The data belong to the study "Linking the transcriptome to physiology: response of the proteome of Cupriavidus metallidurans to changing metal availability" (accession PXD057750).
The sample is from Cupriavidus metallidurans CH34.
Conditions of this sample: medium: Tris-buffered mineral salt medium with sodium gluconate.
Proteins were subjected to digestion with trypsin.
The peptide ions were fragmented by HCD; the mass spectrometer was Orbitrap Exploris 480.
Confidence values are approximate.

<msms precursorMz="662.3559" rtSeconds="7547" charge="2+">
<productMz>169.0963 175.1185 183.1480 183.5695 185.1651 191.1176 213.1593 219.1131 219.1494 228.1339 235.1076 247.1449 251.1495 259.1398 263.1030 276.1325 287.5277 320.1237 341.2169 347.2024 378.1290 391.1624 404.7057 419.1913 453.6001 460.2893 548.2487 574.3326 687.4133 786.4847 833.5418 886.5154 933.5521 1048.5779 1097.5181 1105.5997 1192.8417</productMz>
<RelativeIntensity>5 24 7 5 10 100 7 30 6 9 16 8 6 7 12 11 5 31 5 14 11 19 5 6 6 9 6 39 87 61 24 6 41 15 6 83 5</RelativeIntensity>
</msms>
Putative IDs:
1. AFGDFVLNLATR | 0.99
Mods: none
Monoisotopic mass: 1322.6983 Da
Bonds covered: 9 of 11
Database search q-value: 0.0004
Measured neutral mass: 1322.697 Da
Interpreted peaks:
- 191.1176: a2
- 687.4133: y6
- 1105.5997: y10
- 786.4847: y7
- 933.5521: y8
- 574.3326: y5
- 320.1237: internal FGD
- 219.1131: b2
- 175.1185: y1
- 391.1624: b4
- 235.1076: internal DF-CO
- 1048.5779: y9
- 347.2024: y3
- 263.1030: internal DF
- 276.1325: b3
- 185.1651: internal VL-CO
- 228.1339: internal LN
- 460.2893: y4
- 247.1449: internal FV
- 213.1593: internal VL
- 259.1398: y2-NH3
- 419.1913: internal GDFV
- 219.1494: internal FV-CO
- 341.2169: internal LNL